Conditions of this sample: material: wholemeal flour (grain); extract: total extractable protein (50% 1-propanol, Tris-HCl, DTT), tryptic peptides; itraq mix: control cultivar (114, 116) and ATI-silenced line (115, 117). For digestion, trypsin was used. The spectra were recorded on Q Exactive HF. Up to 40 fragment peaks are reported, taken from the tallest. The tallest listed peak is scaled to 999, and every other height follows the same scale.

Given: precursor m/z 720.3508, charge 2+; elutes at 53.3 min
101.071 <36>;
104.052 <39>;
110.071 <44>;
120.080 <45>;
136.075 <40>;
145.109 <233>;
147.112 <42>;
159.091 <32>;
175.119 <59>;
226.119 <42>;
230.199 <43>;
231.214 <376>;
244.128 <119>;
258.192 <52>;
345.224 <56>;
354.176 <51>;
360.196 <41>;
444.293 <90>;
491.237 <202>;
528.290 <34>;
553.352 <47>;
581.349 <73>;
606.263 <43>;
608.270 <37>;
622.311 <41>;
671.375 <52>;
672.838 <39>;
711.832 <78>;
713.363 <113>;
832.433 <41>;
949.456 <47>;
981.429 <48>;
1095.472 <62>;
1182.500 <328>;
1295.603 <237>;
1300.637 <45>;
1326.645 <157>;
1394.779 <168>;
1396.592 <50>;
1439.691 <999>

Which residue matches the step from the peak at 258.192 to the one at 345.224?
A residue mass of 87.032, that of serine (S), matches the observed gap of 87.032.

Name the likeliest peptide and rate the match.
(itraq4)-ISNC(mmts)IIDMNAR [0.99]

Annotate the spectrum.
Imm-M at 104.05, cleaved tag at 145.11, y1 at 175.12, a1 at 230.20, b1 at 258.19, b2 at 345.22, y3 at 360.20, y4 at 491.24, y5 at 606.26, b4 at 608.27, precursor-NH3^2 at 711.83, y7 at 832.43, b7 at 949.46, y8 at 981.43, y9 at 1095.47, y10 at 1182.50, precursor at 1439.69

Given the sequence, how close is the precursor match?
The calculated m/z equals 720.3499; accordingly, the error equals +1.2 ppm.

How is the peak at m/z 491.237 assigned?
mz=491.237; ion=y4; description=the last 4 residues (MNAR), charge 1+

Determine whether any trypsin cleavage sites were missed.
No missed sites.

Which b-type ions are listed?
b1, b2, b4 and b7.